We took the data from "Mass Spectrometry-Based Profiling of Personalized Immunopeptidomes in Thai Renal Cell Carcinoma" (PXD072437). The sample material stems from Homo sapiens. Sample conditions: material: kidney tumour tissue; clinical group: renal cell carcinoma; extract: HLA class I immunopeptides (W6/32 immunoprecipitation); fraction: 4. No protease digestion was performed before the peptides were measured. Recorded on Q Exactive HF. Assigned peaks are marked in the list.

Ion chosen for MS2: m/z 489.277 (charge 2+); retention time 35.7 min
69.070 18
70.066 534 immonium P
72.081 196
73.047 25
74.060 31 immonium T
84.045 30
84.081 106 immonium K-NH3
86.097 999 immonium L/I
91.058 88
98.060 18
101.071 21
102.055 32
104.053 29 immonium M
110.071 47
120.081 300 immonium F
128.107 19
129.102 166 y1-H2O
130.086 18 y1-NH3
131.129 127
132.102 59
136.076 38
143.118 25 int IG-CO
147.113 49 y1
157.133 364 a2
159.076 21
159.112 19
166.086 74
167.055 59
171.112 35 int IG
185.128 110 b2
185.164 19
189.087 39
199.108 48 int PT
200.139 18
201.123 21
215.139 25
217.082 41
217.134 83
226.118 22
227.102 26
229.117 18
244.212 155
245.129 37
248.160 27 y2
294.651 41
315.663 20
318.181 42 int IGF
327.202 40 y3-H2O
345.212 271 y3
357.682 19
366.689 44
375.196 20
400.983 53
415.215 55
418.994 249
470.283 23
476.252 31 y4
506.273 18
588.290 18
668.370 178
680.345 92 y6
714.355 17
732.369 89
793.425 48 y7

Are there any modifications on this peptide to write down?
None to report.

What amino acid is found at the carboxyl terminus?
Lysine, written K.

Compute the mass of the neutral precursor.
976.539 Da, the result of (m/z minus 1.00728) times 2.

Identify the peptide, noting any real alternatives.
AIIGFMPTK
How sure: very high

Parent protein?
Ubiquitin-conjugating enzyme E2 J1 (UBE2J1, Q9Y385), residues 114 to 122.

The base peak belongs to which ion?
The peak at m/z 86.097 comes from immonium L/I, that is, the immonium ion of leucine or isoleucine.

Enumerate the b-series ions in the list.
b2.

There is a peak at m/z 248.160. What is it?
m/z 248.160 is assigned as y2, that is, the last 2 residues (TK), charge 1+.